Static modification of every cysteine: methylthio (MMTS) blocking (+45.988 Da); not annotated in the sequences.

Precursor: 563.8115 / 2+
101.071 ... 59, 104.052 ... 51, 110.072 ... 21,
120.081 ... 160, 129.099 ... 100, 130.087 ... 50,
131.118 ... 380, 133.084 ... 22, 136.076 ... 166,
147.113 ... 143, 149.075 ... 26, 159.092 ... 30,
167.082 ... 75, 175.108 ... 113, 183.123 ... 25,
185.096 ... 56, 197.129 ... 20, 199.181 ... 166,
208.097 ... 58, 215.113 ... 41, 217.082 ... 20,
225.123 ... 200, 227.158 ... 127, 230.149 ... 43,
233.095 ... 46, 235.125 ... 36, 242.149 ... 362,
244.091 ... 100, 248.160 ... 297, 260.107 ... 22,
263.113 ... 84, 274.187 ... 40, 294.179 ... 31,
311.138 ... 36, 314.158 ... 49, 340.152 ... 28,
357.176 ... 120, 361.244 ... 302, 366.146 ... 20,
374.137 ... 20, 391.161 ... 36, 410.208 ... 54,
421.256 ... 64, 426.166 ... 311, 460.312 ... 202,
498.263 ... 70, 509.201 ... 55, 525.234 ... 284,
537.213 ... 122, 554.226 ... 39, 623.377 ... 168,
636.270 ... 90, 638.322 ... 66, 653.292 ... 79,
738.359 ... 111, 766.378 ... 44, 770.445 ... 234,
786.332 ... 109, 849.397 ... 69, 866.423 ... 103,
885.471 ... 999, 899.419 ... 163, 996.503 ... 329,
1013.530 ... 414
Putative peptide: IQDFYVITK
Estimated confidence: 50%
Alternatives: LQDFYVITK 50%
I/L variants: identical fragment masses.
Identified fragments under the best match: {"101.07": "Imm-Q", "120.08": "Imm-F", "130.09": "y1-NH3", "136.08": "Imm-Y", "147.11": "y1", "225.12": "b2-NH3", "230.15": "y2-H2O", "242.15": "b2", "244.09": "internal QD", "248.16": "y2", "311.14": "internal FY", "340.15": "b3-NH3", "357.18": "b3", "361.24": "y3", "391.16": "internal QDF", "410.21": "internal FYV", "426.17": "internal DFY", "460.31": "y4", "498.26": "y8-H2O++", "525.23": "internal DFYV", "554.23": "internal QDFY", "623.38": "y5", "766.38": "b6", "770.45": "y6", "885.47": "y7", "996.50": "y8-NH3", "1013.53": "y8"}

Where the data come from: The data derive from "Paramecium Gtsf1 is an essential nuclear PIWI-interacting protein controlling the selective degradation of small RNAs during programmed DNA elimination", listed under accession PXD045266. In terms of species, the sample is from Paramecium triaurelia. Sample details: strain: 51; material: whole cells; time: about 1.5 h before onset of autogamy; extract: anti-FLAG immunoprecipitation. Proteins were subjected to digestion with trypsin. The instrument was LTQ Orbitrap Elite.